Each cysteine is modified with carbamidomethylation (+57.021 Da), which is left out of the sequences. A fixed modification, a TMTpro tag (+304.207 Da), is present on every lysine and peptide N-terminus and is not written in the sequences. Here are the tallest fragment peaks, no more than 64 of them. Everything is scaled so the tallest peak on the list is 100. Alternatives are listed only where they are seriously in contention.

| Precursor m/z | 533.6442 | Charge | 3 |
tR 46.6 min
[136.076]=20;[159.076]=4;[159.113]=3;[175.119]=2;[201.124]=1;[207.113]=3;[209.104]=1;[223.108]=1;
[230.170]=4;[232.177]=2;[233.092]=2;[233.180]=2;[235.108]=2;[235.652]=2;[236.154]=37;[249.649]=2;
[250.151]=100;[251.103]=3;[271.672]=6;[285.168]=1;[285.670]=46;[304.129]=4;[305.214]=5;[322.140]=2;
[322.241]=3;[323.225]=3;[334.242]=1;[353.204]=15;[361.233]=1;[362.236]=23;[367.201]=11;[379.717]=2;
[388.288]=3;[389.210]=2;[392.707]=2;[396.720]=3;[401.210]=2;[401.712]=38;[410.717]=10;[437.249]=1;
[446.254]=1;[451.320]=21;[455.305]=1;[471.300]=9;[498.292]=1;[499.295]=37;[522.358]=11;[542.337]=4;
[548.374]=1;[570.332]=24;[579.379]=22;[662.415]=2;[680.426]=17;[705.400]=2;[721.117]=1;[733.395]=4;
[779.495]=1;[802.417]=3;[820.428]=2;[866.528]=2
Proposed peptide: GHAYSVTGAK
Confidence: very high, 99%
Modifications: only the fixed ones; Calculated mass: 1597.9073 Da; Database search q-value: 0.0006; From protein: Calpain-1 catalytic subunit (Capn1, O35350); Position in protein: 271-280; Species: Mus musculus; Measured neutral mass: 1597.911 Da; Residues the ladder does not order: none
Peak labels:
136.076 immonium Y
159.076 int. TG
201.124 int. VT
207.113 int. AY-CO
209.104 int. HA
223.108 int. YS-CO
233.092 int. YS-H2O
235.108 int. AY
250.151 b2(2+)
251.103 int. YS
285.670 b3(2+)
304.129 int. AYS-H2O
305.214 tag ion
322.140 int. AYS
334.242 a1
362.236 b1
367.201 b4(2+)
401.712 b5-H2O(2+)
410.717 b5(2+)
451.320 y1
471.300 a2
499.295 b2
522.358 y2
542.337 a3
570.332 b3
579.379 y3
662.415 y4-H2O
680.426 y4
705.400 a4
733.395 b4
779.495 y5
802.417 b5-H2O
820.428 b5
866.528 y6

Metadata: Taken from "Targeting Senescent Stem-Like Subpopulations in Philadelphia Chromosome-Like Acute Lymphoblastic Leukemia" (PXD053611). Species: Mus musculus. Cells were lysed, digested, desalted and labelled with TMT16, then pooled. The pool was separated by high-pH HPLC into 40 fractions concatenated to 20. Phosphopeptides were enriched with TiO2 and analysed on a Q Exactive HF. Experimental condition: run type: fraction series; material: leukemia cells from xenograft; health: CRLF2-rearranged Ph-like B-cell acute lymphoblastic leukemia; treatment: ruxolitinib in vivo; extract: TiO2 phosphopeptide enrichment; mixed channels: ruxolitinib 0, 3, 7, 28, 56 days in two xenograft models; fraction: 20. The proteins had been digested by trypsin. Precursors were fragmented using HCD; instrument: Q Exactive HF.